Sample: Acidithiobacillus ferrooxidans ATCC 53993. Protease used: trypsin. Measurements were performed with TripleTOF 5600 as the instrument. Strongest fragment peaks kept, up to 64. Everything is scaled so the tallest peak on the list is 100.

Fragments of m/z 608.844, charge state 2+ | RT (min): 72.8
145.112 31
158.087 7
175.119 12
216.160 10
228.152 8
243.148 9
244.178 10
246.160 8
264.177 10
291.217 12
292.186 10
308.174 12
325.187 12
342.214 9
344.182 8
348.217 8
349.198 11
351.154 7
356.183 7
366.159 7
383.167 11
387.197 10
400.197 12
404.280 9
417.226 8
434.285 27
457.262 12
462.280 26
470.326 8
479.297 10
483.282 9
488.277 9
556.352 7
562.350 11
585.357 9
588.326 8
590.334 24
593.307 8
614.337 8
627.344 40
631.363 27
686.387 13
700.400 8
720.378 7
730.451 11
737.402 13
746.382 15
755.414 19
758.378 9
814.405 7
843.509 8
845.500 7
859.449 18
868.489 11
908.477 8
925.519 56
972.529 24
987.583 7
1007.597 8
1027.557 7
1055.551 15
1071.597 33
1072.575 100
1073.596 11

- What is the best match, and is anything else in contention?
  [+144.1021]-FGLQPLNQR (99%)

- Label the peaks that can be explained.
  925.519	y8
434.285	a3
462.280	b3
590.334	b4
755.414	y6
400.197	y3-NH3
175.119	y1
325.187	internal PLN
349.198	b2
868.489	y7
417.226	y3
908.477	y8-NH3

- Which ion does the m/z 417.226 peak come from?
  Ion: y3. m/z: 417.226. Corresponds to the last 3 residues (NQR), charge 1+.

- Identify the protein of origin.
  phospholipase C (DN052_14520, A0A2W1KLD3), residues 493 to 501.

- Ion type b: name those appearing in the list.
  b2, b3 and b4.